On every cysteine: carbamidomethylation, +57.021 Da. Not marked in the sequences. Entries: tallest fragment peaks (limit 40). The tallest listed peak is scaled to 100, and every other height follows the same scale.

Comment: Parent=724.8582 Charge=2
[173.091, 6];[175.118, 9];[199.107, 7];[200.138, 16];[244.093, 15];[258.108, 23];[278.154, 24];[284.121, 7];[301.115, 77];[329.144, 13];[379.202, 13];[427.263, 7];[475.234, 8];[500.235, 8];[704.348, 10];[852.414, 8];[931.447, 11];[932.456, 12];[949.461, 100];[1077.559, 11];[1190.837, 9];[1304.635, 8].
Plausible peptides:
1. (carb)-AEGAKPTEATATMK [high, 90%]
PTMs: carbamylation on the N-terminus | Explained intensity: 84% | Backbone bonds with an ion: 8 of 13 | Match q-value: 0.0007 | Protein: Apolipoprotein B-100 (LOC106571178, A0A1S3M854) | Protein positions: 1038-1051 | Species: Salmo salar | Observed mass: 1447.702 Da
Peak assignments: 278.154 = y2, 379.202 = y3, 852.414 = y8, 949.461 = y9, 475.234 = y9++, 1077.559 = y10, 244.093 = b2, 301.115 = b3, 500.235 = b10++, 931.447 = y9-H2O, 173.091 = internal-AT, 199.107 = internal-PT, 200.138 = internal-AK, 258.108 = internal-EGA, 932.456 = y9-H2O 13C

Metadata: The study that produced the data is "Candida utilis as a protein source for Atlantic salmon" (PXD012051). The biological material was derived from Salmo salar. Atlantic salmon were fed a fishmeal control diet or diets with soybean meal and/or Candida utilis yeast to study distal intestine responses and plasma proteome changes. Plasma from four fish per diet (fishmeal, soybean meal, soybean meal plus 200 g/kg C. utilis, fishmeal plus 200 g/kg C. utilis) was sampled after 30 days of feeding and analysed by label-free proteomics. The sample: material: blood plasma. Protein cleavage by trypsin. Note that the instrument was Q Exactive.